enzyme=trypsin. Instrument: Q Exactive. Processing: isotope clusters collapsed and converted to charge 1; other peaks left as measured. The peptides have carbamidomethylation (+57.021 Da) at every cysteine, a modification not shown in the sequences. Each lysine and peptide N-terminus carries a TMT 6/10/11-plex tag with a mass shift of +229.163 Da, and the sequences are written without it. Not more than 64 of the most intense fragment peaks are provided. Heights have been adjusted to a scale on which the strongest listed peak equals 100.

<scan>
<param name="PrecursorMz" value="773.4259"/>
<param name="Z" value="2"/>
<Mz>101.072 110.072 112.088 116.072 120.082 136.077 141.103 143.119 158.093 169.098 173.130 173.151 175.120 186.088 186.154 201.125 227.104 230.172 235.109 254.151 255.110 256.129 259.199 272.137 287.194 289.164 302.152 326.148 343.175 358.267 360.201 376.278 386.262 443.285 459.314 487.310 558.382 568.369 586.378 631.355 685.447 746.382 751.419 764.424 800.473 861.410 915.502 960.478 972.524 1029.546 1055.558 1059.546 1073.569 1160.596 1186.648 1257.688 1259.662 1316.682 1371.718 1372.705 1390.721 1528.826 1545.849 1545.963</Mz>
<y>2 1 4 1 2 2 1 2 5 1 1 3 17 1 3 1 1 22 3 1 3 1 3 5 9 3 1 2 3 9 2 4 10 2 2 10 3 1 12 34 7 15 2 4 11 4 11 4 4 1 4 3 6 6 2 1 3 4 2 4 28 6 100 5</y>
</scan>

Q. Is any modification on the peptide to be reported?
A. No modifications to list.

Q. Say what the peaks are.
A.
- prec, 1545.849
- y6, 631.355
- whole tag, 230.172
- y1, 175.120
- y7, 746.382
- b4, 586.378
- b7, 915.502
- b6, 800.473
- b3, 487.310
- b2, 386.262
- a2, 358.267
- b1, 287.194
- b5, 685.447
- y11, 1160.596
- b9, 1073.569
- y1-NH3, 158.093
- y2-NH3, 272.137
- prec-H2O²⁺, 764.424
- R-NH3 immonium, 112.088
- y9, 960.478
- b8, 972.524
- b9-H2O, 1055.558
- y8, 861.410
- y10, 1059.546
- a4, 558.382
- y2, 289.164
- a1, 259.199
- y3-NH3, 343.175
- y12, 1259.662
- y3, 360.201
- b10, 1186.648
- a3, 459.314
- int VT, 201.125
- b4-H2O, 568.369
- int VT-CO, 173.130
- b11, 1257.688
- int AN, 186.088

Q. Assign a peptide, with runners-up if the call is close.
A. {"GVTVVDDGTLANR": "99%"}

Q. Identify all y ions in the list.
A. y1, y2, y3, y6, y7, y8, y9, y10, y11 and y12.

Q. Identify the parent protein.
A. Metalloprotease TldD (tldD, Q0KCK6), residues 298 to 310.

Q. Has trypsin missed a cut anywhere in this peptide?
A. No missed sites.